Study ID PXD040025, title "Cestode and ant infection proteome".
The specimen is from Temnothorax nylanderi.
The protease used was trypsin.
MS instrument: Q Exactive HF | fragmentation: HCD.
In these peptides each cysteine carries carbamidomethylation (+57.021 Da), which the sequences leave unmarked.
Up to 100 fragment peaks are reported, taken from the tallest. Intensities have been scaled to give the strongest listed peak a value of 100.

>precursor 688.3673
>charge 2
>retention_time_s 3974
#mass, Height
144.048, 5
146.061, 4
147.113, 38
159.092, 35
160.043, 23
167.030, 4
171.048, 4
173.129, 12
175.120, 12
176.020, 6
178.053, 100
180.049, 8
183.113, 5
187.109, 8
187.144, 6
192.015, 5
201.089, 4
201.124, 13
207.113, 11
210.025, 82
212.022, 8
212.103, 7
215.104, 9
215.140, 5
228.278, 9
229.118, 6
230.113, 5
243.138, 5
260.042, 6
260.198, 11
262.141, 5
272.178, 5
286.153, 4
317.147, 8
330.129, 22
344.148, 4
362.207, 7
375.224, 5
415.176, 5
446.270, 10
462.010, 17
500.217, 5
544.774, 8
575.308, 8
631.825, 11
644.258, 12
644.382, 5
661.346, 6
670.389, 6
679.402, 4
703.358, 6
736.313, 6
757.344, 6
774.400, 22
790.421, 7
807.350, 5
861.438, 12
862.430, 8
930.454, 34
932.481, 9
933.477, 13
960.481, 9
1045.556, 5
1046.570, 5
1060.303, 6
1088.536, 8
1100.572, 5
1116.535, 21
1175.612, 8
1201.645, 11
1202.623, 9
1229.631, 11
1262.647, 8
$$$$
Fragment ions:
  147.113 y1+
  260.198 y2+
  446.270 y3+
  1046.570 y8+
  1175.612 y9+
  1262.647 y10+
  631.825 y10++
  201.124 b2+
  930.454 b8+
  1116.535 b9+
  1229.631 b10+
  670.389 y5-H2O+
  183.113 b2-H2O+
  173.129 a2+
  1088.536 a9+
  159.092 imm. W
First choice: LSESDRLEWLK [about even, 50%] or LSESDRIEWLK [about even, 50%]
Leucine and isoleucine cannot be told apart here.